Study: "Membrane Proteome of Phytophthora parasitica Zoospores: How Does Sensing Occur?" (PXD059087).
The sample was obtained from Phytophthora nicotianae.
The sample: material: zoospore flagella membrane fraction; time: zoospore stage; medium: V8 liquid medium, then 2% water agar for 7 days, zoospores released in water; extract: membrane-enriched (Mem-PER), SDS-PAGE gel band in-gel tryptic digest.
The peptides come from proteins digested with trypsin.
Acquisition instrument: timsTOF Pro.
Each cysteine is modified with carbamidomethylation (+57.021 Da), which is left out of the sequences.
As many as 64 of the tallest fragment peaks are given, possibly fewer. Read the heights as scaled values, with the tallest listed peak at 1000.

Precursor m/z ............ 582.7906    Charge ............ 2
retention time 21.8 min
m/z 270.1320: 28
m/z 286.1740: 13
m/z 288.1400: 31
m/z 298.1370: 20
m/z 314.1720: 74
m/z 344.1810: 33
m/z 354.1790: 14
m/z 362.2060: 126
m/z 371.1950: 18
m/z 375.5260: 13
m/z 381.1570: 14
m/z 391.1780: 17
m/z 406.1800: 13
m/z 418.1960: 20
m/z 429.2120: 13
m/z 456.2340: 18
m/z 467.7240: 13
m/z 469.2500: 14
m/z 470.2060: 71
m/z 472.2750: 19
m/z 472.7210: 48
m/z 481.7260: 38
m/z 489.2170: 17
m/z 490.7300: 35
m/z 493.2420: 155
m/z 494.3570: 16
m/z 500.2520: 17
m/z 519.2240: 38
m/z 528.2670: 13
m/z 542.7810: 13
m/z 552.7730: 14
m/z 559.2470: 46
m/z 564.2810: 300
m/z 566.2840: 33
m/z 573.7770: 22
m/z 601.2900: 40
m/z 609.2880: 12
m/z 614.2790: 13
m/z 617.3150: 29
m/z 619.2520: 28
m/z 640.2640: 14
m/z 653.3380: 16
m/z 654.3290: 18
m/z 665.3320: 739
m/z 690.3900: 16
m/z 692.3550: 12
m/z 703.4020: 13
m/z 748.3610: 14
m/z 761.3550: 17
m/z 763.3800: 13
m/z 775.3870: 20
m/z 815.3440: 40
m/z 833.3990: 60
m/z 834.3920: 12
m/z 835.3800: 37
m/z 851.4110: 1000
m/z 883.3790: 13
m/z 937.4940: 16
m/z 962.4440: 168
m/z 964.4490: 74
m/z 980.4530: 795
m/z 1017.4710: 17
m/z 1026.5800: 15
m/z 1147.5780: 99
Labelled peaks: {"y3+": 362.2060, "y4+": 493.2420, "y5+": 564.2810, "y6+": 665.3320, "y7+": 851.4110, "y8+": 980.4530, "y8++": 490.7300, "b3+": 314.1720, "b4+": 500.2520, "y7-H2O+": 833.3990, "y7-NH3+": 834.3920, "y8-H2O+": 962.4440, "y8-H2O++": 481.7260, "b6-H2O+": 654.3290, "a3+": 286.1740, "internal IEW": 429.2120}
Best match: AIEWTAMSQK 99%
Calculated monoisotopic mass: 1163.5645 Da
Backbone bonds with an ion: 6 of 9
Neutral mass: 1163.567 Da
Order not fixed by the main ion series: A1-I2, S8-K10